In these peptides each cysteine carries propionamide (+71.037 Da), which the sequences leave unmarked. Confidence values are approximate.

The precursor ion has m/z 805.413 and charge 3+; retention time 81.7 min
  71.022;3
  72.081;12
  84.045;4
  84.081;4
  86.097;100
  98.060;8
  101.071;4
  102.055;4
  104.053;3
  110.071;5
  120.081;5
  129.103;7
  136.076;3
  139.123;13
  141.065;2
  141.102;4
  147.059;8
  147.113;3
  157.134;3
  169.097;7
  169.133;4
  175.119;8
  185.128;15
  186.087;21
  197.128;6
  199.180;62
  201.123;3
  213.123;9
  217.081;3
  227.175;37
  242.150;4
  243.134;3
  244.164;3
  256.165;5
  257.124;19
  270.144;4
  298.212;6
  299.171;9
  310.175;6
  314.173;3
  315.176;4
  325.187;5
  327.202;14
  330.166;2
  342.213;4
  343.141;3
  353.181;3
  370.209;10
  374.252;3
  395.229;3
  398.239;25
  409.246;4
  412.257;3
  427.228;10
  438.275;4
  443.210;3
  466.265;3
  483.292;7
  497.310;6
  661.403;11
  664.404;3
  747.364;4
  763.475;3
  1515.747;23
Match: IIANALSSEPACLAEIEEDKAR
Conf.: very likely, 90%
Elemental formula: C102H172N28O37S; Calculated monoisotopic mass: 2413.2159 Da; Intensity explained: 63%; Cleavages seen: 8 of 21; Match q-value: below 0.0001; Organism: Homo sapiens; Observed mass: 2413.217 Da; Order not shown by the fragments: L6-E9, P10-I16, E17-D19, K20-A21
Fragment ions:
  71.022;3 = n/a
  72.081;12 = n/a
  84.045;4 = imm. E-18
  84.081;4 = imm. K-17
  86.097;100 = imm. L/I
  98.060;8 = n/a
  101.071;4 = n/a
  102.055;4 = imm. E
  104.053;3 = n/a
  110.071;5 = n/a
  120.081;5 = n/a
  129.103;7 = n/a
  136.076;3 = n/a
  139.123;13 = n/a
  141.065;2 = n/a
  141.102;4 = int. PA-28
  147.059;8 = n/a
  147.113;3 = n/a
  157.134;3 = int. IA-28
  169.097;7 = int. PA
  169.133;4 = n/a
  175.119;8 = y(1)
  185.128;15 = int. IA
  186.087;21 = int. AN
  197.128;6 = n/a
  199.180;62 = a(2)
  201.123;3 = int. LS
  213.123;9 = n/a
  217.081;3 = int. SE
  227.175;37 = b(2)
  242.150;4 = n/a
  243.134;3 = int. EI
  244.164;3 = n/a
  256.165;5 = n/a
  257.124;19 = int. ANA
  270.144;4 = n/a
  298.212;6 = b(3)
  299.171;9 = int. IAN
  310.175;6 = n/a
  314.173;3 = int. LAE
  315.176;4 = n/a
  325.187;5 = n/a
  327.202;14 = n/a
  330.166;2 = n/a
  342.213;4 = n/a
  343.141;3 = int. PAC
  353.181;3 = n/a
  370.209;10 = int. IANA
  374.252;3 = y(3)
  395.229;3 = b(4)-17
  398.239;25 = n/a
  409.246;4 = n/a
  412.257;3 = b(4)
  427.228;10 = n/a
  438.275;4 = n/a
  443.210;3 = int. AEIE
  466.265;3 = b(5)-17
  483.292;7 = b(5)
  497.310;6 = n/a
  661.403;11 = n/a
  664.404;3 = n/a
  747.364;4 = y(6)
  763.475;3 = n/a
  1515.747;23 = y(13)

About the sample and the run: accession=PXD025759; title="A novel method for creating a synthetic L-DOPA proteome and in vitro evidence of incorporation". Sample source (organism): Homo sapiens. Sample details: strain: SH-SY5Y; material: cell lysate tryptic digest (pooled, untreated cells); treatment: none (unconverted control digest); dose: none. The sample was digested using trypsin. Acquisition was done on Q Exactive.